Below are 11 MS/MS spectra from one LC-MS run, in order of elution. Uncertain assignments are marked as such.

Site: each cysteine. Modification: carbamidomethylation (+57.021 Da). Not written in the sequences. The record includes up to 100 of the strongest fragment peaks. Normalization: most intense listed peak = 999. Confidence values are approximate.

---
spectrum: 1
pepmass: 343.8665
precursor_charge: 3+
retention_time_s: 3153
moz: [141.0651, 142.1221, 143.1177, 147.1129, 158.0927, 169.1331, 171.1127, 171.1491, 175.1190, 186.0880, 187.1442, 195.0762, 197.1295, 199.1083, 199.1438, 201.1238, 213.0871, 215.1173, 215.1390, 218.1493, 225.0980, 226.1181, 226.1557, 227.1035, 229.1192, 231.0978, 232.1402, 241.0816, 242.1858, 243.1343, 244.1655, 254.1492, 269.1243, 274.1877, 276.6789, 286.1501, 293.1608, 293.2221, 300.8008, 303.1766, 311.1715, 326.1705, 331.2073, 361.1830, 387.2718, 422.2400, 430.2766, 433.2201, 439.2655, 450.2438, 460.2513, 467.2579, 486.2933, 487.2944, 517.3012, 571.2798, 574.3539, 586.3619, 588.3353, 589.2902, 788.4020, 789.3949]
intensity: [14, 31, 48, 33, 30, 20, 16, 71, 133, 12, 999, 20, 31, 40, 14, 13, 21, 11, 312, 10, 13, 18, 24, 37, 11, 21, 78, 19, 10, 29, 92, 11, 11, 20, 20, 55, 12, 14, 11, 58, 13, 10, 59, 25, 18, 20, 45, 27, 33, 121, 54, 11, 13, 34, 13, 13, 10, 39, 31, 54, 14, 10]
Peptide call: LKNE[Dehydrated]LFQR
Certainty: toss-up, 40%
Lower-ranked matches: -
Fragment annotation: {"158.0927": "y1-NH3+", "175.1190": "y1+", "242.1858": "b2+", "286.1501": "y2-NH3+", "303.1766": "y2+", "433.2201": "y3-NH3+", "439.2655": "a4+", "450.2438": "y3+", "467.2579": "b4+", "788.4020": "y6+"}

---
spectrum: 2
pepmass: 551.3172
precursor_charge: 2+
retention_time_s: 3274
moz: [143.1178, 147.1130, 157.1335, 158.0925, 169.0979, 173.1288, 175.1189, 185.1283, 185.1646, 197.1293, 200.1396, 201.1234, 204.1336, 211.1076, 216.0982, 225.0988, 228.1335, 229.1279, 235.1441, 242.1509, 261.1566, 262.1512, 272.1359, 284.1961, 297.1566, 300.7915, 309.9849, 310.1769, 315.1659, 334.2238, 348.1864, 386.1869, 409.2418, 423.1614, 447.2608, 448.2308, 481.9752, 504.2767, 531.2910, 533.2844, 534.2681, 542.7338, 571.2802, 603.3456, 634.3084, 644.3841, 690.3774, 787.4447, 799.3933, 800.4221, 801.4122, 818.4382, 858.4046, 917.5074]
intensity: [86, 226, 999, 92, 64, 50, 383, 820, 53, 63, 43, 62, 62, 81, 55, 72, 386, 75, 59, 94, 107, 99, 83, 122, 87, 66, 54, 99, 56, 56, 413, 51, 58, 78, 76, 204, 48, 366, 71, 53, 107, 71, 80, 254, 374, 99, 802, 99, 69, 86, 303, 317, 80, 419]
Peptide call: AIVQSVGVSGGK
Certainty: near certain, 99%
Lower-ranked matches: -
Fragment annotation: {"147.1130": "y1+", "157.1335": "a2+", "185.1283": "b2+", "200.1396": "int VQ-CO", "204.1336": "y2+", "216.0982": "int QS", "228.1335": "int VQ", "261.1566": "y3+", "284.1961": "b3+", "297.1566": "int VQS-H2O", "315.1659": "int VQS", "348.1864": "y4+", "447.2608": "y5+", "504.2767": "y6+", "603.3456": "y7+", "690.3774": "y8+", "800.4221": "y9-H2O+", "801.4122": "y9-NH3+", "818.4382": "y9+", "917.5074": "y10+"}

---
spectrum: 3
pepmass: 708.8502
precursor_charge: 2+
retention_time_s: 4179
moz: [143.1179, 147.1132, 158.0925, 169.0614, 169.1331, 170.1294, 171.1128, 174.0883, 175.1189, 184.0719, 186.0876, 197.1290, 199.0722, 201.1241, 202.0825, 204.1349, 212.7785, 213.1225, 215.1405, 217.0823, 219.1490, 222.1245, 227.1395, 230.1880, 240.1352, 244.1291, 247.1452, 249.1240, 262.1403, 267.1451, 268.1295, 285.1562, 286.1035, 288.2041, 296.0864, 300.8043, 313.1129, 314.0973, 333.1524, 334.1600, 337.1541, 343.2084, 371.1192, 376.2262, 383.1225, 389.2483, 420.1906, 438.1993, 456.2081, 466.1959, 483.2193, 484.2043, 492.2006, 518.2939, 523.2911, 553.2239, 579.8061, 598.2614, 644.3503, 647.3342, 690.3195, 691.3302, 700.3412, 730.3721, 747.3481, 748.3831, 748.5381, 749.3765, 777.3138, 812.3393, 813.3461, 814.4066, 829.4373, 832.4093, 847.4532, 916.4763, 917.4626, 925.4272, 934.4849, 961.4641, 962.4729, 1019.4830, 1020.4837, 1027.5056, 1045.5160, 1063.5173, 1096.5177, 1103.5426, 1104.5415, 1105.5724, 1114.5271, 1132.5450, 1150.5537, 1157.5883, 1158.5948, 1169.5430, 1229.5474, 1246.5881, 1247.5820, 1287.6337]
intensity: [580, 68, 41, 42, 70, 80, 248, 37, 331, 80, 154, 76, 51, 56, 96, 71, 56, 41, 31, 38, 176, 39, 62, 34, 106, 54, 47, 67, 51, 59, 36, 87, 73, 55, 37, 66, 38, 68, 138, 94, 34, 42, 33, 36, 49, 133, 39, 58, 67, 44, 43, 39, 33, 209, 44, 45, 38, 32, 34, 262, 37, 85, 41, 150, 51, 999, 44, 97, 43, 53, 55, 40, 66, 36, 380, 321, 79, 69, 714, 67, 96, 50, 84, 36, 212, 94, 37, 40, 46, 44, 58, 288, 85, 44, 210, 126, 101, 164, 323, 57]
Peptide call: GLNSE[Dehydrated]SVTEETLR
Certainty: likely, 65%
Lower-ranked matches: GLNS[Dehydrated]ESVTEETLR (long shot, 15%); GLNSES[Dehydrated]VTEETLR (long shot, 10%)
Fragment annotation under the best match: {"143.1179": "a2+", "158.0925": "y1-NH3+", "171.1128": "b2+", "174.0883": "int NS-CO", "175.1189": "y1+", "184.0719": "int NS-H2O", "197.1290": "int TL-H2O", "199.0722": "int SE[Dehydrated]", "201.1241": "int VT", "202.0825": "int NS", "215.1405": "int TL", "267.1451": "b3-H2O+", "268.1295": "b3-NH3+", "285.1562": "b3+", "286.1035": "int SE[Dehydrated]S", "288.2041": "y2+", "313.1129": "int NSE[Dehydrated]", "389.2483": "y3+", "466.1959": "b5-NH3+", "483.2193": "b5+", "518.2939": "y4+", "553.2239": "b6-NH3+", "647.3342": "y5+", "700.3412": "precursor-NH3++", "730.3721": "y6-H2O+", "748.3831": "y6+", "829.4373": "y7-H2O+", "847.4532": "y7+", "916.4763": "y8-H2O+", "917.4626": "y8-NH3+", "934.4849": "y8+", "1027.5056": "y9-H2O+", "1045.5160": "y9+", "1114.5271": "y10-H2O+", "1132.5450": "y10+", "1246.5881": "y11+"}

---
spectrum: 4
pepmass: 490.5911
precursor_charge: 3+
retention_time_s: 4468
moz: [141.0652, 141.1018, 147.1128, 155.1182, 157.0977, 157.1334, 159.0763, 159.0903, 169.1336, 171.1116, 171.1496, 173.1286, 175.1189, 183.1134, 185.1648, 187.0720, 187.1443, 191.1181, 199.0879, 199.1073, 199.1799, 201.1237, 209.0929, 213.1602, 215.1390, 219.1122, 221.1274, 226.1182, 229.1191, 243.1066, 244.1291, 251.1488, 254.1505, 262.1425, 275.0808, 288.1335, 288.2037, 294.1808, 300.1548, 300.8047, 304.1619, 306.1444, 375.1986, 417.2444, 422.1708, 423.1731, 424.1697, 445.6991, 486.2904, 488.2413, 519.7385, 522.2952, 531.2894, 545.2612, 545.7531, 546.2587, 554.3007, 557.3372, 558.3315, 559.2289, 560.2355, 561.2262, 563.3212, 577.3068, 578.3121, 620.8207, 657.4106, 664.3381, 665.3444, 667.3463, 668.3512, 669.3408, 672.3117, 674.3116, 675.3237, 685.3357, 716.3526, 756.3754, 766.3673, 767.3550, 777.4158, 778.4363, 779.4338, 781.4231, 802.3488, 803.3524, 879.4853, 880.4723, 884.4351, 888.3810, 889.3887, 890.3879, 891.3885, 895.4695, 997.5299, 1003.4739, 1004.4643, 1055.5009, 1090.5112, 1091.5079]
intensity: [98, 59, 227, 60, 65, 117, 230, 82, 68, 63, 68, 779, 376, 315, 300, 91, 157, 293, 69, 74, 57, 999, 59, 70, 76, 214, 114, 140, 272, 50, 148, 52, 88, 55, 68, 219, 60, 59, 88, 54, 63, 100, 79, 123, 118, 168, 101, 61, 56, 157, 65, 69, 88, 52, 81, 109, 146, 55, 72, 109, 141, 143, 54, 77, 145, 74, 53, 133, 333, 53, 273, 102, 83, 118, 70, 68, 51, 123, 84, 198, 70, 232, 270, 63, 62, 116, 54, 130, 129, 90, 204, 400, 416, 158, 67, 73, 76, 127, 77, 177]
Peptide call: DLDKLQAMHLER picked at isotope +1
Certainty: near certain, 99%
Lower-ranked matches: -
Fragment annotation: {"175.1189": "y1+", "201.1237": "a2+", "229.1191": "b2+", "304.1619": "y2+", "417.2444": "y3+", "554.3007": "y4+", "563.3212": "y9++", "620.8207": "y10++", "667.3463": "y5-H2O+", "668.3512": "y11-H2O++", "685.3357": "y5+", "756.3754": "y6+", "884.4351": "y7+", "997.5299": "y8+"}

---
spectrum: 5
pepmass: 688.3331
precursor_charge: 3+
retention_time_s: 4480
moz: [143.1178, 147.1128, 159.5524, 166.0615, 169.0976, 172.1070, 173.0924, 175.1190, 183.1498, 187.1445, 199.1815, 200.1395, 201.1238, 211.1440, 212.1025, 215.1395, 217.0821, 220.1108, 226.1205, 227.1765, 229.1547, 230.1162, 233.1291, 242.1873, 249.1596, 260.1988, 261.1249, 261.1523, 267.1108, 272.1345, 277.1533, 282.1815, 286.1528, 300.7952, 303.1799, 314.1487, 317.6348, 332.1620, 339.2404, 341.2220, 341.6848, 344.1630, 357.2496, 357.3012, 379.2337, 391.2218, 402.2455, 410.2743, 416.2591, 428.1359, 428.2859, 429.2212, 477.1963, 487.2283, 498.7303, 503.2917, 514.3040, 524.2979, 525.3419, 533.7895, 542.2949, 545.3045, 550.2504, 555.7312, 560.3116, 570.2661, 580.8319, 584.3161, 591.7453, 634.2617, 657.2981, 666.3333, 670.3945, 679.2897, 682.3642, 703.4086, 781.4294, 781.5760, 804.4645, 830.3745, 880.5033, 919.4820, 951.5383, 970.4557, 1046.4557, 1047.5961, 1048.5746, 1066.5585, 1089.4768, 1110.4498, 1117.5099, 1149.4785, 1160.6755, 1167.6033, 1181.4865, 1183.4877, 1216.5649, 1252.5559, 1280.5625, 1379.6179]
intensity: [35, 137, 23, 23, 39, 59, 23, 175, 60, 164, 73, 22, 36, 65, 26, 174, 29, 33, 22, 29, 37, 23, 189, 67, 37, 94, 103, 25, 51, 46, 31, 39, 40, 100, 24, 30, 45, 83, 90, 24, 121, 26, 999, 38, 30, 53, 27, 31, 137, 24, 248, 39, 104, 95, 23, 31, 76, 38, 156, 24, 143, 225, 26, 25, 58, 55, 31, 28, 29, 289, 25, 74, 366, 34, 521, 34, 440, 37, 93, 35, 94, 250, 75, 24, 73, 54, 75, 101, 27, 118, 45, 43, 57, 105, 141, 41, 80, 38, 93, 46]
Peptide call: DRSQM[Oxidation]PYTDAVVHEIQR picked at isotope +2
Certainty: near certain, 99%
Lower-ranked matches: -
Fragment annotation: {"175.1190": "y1+", "272.1345": "b2+", "286.1528": "y2-NH3+", "303.1799": "y2+", "317.6348": "b5++", "341.6848": "y5++", "391.2218": "y6++", "416.2591": "y3+", "477.1963": "int PYTD", "487.2283": "b4+", "533.7895": "y9++", "545.3045": "y4+", "555.7312": "b9++", "570.2661": "b5-CH4SO+", "584.3161": "y10++", "634.2617": "b5+", "666.3333": "precursor-CH4SO+++", "682.3642": "y5+", "781.4294": "y6+", "830.3745": "b7-CH4SO+", "880.5033": "y7+", "951.5383": "y8+", "1046.4557": "b9-CH4SO+", "1066.5585": "y9+", "1110.4498": "b9+", "1167.6033": "y10+", "1181.4865": "b10+", "1216.5649": "b11-CH4SO+", "1252.5559": "a11+", "1280.5625": "b11+", "1379.6179": "b12+"}

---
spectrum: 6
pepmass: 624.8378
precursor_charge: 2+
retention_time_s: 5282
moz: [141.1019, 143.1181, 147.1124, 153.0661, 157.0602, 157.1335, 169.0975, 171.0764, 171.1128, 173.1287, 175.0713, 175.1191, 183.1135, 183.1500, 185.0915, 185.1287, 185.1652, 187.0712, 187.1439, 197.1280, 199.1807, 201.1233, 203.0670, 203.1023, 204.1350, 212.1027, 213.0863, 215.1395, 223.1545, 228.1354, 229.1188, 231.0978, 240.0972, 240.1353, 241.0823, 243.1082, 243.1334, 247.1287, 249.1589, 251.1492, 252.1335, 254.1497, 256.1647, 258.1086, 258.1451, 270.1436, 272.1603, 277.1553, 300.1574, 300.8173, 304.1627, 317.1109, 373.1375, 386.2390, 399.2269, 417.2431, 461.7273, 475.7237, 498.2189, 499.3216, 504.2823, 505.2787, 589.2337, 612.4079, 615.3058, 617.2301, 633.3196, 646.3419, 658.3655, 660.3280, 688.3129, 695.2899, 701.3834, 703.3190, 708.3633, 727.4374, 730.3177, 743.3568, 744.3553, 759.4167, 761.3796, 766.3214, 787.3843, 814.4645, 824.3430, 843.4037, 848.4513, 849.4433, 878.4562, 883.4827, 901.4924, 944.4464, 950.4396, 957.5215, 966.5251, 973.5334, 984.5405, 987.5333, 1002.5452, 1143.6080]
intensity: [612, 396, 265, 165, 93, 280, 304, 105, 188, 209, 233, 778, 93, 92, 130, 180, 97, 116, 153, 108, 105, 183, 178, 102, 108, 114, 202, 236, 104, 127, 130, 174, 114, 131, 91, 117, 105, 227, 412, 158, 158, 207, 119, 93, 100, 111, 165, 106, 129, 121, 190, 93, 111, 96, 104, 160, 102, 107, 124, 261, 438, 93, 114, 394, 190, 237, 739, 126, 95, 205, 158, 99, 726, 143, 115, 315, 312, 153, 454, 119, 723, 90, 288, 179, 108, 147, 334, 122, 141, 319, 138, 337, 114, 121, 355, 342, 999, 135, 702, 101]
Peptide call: KGSLLIDSSTID
Certainty: near certain, 99%
Lower-ranked matches: -
Fragment annotation: {"169.0975": "b2-NH3+", "229.1188": "y2-H2O+", "247.1287": "y2+", "386.2390": "b4+", "399.2269": "b8-NH3++", "499.3216": "b5+", "612.4079": "b6+", "727.4374": "b7+", "814.4645": "b8+", "883.4827": "b9-H2O+", "901.4924": "b9+", "984.5405": "b10-H2O+", "1002.5452": "b10+"}

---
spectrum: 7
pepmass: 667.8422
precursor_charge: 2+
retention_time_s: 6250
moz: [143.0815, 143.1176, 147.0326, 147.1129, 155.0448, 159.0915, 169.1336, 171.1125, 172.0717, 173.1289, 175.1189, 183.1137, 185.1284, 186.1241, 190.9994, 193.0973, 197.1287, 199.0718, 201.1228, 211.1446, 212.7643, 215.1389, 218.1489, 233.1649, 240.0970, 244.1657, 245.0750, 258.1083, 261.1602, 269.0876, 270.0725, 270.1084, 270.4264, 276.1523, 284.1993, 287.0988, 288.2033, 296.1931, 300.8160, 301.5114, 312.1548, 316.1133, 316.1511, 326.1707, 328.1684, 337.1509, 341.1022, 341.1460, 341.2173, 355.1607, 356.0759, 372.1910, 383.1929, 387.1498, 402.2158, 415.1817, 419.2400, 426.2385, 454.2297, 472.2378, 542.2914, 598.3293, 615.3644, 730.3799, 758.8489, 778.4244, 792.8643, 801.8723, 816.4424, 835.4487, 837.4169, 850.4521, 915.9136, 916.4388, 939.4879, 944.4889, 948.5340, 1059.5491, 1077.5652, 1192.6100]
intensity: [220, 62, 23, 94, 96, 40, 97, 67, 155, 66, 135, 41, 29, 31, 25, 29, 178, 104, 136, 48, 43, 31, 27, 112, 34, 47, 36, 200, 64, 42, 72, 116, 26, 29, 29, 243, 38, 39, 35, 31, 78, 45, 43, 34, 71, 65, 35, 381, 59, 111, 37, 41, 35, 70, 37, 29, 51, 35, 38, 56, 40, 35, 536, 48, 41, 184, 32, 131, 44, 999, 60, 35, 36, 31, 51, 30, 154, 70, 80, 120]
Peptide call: AADT[Formyl]IGYPVMIR
Certainty: very likely, 90%
Lower-ranked matches: -
Fragment annotation: {"143.0815": "b2+", "143.1176": "int IG-CO", "169.1336": "int PV-CO", "171.1125": "int IG", "175.1189": "y1+", "197.1287": "int PV", "240.0970": "b3-H2O+", "245.0750": "int DT[Formyl]", "258.1083": "b3+", "288.2033": "y2+", "316.1133": "int ADT[Formyl]", "328.1684": "int PVM", "387.1498": "b4+", "402.2158": "y3-NH3+", "415.1817": "int DT[Formyl]IG", "419.2400": "y3+", "615.3644": "y5+", "778.4244": "y6+", "835.4487": "y7+", "916.4388": "b9+", "948.5340": "y8+", "1192.6100": "y10+"}

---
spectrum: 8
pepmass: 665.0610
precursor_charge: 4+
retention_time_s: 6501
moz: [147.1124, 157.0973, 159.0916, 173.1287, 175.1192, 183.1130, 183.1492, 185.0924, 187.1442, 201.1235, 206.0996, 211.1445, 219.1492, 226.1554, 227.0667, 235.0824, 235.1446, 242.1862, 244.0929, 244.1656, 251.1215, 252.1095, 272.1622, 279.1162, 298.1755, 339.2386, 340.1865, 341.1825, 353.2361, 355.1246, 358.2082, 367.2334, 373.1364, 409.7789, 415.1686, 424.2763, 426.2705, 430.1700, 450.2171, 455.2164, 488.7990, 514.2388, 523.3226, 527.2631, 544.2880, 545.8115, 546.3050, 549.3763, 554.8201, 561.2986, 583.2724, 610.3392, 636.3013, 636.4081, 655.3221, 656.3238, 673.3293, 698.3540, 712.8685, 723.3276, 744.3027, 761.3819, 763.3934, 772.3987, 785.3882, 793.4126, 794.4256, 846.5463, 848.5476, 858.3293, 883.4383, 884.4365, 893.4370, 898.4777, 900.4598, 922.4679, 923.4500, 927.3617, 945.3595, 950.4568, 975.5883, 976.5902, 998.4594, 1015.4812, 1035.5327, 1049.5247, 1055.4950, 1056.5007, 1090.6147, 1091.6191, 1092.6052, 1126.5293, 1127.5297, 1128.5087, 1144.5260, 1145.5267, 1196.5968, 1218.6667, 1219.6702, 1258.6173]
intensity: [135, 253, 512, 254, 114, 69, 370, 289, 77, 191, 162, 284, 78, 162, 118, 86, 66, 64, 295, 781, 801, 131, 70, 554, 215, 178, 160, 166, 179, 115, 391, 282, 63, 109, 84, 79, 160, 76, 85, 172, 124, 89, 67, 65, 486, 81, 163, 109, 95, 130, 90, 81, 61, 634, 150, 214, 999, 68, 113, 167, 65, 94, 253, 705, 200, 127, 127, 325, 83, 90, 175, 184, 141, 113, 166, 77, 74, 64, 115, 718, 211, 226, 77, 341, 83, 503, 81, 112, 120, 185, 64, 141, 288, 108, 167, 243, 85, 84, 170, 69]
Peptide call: NHYVDDNSWTLFEHLSHTGVER picked at isotope +1
Certainty: very likely, 90%
Lower-ranked matches: -
Fragment annotation: {"159.0916": "immonium W", "175.1192": "y1+", "235.0824": "b2-NH3+", "252.1095": "b2+", "415.1686": "b3+", "514.2388": "b4+", "561.2986": "y5+", "636.3013": "y21++++", "656.3238": "y11++", "698.3540": "y6+", "712.8685": "y12++", "744.3027": "b6+", "763.3934": "y13++", "785.3882": "y7+", "858.3293": "b7+", "898.4777": "y8+", "927.3617": "b8-H2O+", "945.3595": "b8+", "1035.5327": "y9+"}

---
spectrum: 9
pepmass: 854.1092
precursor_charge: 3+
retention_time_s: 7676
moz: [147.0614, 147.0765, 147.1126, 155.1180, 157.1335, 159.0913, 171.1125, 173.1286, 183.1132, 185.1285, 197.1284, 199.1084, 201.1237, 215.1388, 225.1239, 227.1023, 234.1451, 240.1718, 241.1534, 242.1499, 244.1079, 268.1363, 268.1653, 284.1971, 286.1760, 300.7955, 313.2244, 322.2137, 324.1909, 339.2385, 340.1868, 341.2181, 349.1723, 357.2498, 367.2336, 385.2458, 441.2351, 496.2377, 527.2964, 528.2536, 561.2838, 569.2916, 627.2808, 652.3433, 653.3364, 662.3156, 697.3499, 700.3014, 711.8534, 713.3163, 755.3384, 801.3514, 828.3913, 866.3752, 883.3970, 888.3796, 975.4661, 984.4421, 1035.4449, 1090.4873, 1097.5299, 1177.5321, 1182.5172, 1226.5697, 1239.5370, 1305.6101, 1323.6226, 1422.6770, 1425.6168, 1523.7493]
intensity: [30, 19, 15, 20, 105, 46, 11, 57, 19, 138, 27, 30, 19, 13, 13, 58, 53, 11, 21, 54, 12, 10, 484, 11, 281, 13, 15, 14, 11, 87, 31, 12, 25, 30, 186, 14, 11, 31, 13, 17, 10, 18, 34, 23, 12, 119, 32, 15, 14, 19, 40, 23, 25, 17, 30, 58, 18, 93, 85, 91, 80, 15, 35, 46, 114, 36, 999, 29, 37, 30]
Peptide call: unassigned

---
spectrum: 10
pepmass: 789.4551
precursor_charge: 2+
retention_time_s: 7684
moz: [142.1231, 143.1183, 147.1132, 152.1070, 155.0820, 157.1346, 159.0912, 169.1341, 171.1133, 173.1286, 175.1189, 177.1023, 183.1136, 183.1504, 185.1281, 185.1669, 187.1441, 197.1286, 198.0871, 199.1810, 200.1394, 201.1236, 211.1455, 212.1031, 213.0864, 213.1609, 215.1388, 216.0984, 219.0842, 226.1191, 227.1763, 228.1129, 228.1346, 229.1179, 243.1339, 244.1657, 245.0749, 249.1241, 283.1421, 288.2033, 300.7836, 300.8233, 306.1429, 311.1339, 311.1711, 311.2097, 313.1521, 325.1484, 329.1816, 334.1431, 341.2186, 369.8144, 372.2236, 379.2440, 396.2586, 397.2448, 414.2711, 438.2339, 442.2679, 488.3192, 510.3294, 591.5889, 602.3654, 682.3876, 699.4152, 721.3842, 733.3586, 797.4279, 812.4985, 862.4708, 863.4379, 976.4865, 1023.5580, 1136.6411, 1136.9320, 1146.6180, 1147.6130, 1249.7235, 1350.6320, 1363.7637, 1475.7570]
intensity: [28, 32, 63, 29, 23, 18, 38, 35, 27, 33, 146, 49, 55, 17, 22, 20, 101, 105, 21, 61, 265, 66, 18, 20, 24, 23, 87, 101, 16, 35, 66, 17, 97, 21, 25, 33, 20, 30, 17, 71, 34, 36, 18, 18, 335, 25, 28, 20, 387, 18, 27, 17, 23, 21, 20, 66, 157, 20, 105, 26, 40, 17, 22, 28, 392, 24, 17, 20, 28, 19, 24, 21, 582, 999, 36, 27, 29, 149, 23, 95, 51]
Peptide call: LTNILD[Dehydrated]GGLPNTVLR
Certainty: very likely, 85%
Lower-ranked matches: -
Fragment annotation: {"143.1183": "int GL-CO", "171.1133": "int GL", "173.1286": "int TV-CO", "175.1189": "y1+", "183.1136": "int TV-H2O", "183.1504": "int LP-CO", "185.1669": "int VL-CO", "187.1441": "a2+", "197.1286": "b2-H2O+", "198.0871": "int TN-H2O", "199.1810": "int IL-CO", "200.1394": "int NI-CO", "201.1236": "int TV", "211.1455": "int LP", "212.1031": "int PN", "213.1609": "int VL", "215.1388": "b2+", "216.0984": "int TN", "227.1763": "int IL", "228.1346": "int NI", "288.2033": "y2+", "311.1711": "b3-H2O+", "313.1521": "int PNT", "325.1484": "int LD[Dehydrated]GG", "329.1816": "b3+", "341.2186": "int NIL", "414.2711": "a4+", "438.2339": "int NILD[Dehydrated]", "442.2679": "b4+", "488.3192": "y4+", "602.3654": "y5+", "682.3876": "y13++", "699.4152": "y6+", "812.4985": "y7+", "862.4708": "b9-NH3+", "1023.5580": "y10+", "1136.6411": "y11+", "1249.7235": "y12+", "1363.7637": "y13+"}

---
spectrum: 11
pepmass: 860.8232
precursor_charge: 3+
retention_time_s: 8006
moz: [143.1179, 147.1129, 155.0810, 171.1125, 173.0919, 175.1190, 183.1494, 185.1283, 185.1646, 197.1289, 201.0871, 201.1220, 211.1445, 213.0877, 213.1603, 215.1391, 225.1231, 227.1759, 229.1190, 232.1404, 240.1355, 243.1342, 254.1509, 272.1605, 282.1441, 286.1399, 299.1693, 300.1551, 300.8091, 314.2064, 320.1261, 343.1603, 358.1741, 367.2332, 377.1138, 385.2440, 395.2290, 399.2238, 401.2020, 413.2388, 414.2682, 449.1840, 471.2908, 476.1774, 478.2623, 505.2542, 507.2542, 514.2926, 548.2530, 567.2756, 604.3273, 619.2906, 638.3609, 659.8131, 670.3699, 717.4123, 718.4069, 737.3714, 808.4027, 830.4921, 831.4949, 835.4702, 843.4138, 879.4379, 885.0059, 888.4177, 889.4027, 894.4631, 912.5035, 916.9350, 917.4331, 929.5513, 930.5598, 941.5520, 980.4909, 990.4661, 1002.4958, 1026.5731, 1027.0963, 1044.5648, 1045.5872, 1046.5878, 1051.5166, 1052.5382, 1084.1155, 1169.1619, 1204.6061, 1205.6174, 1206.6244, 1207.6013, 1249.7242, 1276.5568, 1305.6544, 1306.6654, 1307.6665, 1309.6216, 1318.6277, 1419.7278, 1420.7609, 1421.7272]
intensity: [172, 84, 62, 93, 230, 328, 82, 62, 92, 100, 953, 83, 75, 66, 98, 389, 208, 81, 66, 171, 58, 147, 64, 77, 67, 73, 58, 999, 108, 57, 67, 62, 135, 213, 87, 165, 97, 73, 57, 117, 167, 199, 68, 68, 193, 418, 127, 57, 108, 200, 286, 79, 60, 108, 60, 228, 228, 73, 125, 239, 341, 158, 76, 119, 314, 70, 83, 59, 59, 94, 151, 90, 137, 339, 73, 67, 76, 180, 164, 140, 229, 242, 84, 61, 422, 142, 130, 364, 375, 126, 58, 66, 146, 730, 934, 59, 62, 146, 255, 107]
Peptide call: ELGIDGLIVTNTTVSRPVGLQGALR picked at isotope +1
Certainty: very likely, 90%
Lower-ranked matches: -
Fragment annotation: {"175.1190": "y1+", "215.1391": "a2+", "225.1231": "b2-H2O+", "243.1342": "b2+", "254.1509": "int PVG", "272.1605": "a3+", "282.1441": "b3-H2O+", "286.1399": "int GID", "299.1693": "int GLQ", "300.1551": "b3+", "314.2064": "int IVT", "343.1603": "int GIDG", "367.2332": "int PVGL", "385.2440": "a4+", "395.2290": "b4-H2O+", "399.2238": "int LGID", "413.2388": "b4+", "567.2756": "b6-H2O+", "835.4702": "b16++", "885.0059": "y17++", "941.5520": "y18++", "1084.1155": "y21++", "1169.1619": "y23++"}

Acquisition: Species: Rattus norvegicus. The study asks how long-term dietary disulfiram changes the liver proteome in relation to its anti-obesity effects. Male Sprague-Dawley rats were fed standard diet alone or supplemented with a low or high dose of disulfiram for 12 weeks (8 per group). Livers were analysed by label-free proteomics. Liver homogenized in sodium deoxycholate buffer, reduced/alkylated (TCEP, chloroacetamide), trypsin digested, SDB-RPS StageTip cleanup; nanoLC C18 120 min gradient, Q Exactive HF-X DDA top20 HCD positive mode; MaxQuant LFQ. Experimental condition: strain: Sprague-Dawley; material: liver; treatment: disulfiram; dose: 100 mg/kg body weight; medium: standard diet; time: 12 weeks. Cleaved with trypsin. Fragmented using HCD.